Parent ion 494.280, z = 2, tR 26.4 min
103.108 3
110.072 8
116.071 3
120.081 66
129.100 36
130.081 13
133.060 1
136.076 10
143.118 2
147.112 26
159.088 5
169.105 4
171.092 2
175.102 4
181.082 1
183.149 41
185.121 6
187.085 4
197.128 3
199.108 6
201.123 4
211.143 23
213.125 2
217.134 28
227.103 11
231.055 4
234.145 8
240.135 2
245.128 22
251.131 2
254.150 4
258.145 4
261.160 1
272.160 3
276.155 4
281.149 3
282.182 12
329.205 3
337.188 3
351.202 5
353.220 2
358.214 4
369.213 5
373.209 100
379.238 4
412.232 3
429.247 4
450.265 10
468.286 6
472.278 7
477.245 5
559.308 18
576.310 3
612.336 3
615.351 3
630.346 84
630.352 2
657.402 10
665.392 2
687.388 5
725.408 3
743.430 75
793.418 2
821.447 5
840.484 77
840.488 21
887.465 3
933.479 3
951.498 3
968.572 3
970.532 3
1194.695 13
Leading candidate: FPLASVPEK
Assignment confidence: 99%
Runners-up: none found
Modified residues: none; Elemental formula: C47H74N10O13; Calculated mass: 986.5437 Da; Explained intensity: 72%; Cleavages seen: 8 of 8; Neutral mass: 986.545 Da
What each peak is: 373.209 -> y(3), 630.346 -> y(6), 840.484 -> y(8), 743.430 -> y(7), 120.081 -> imm. F, 183.149 -> internal PL-28, 217.134 -> a(2), 147.112 -> y(1), 211.143 -> internal PL, 245.128 -> b(2), 559.308 -> y(5), 282.182 -> internal PLA, 227.103 -> internal PE, 472.278 -> y(4), 199.108 -> internal PE-28, 369.213 -> internal PLAS, 429.247 -> b(4), 276.155 -> y(2), 358.214 -> b(3), 258.145 -> y(2)-18, 254.150 -> internal LAS-18, 197.128 -> internal VP, 615.351 -> b(6), 272.160 -> internal LAS, 612.336 -> y(6)-18, 412.232 -> y(8)-17(2+)

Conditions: The proteins were cleaved with trypsin.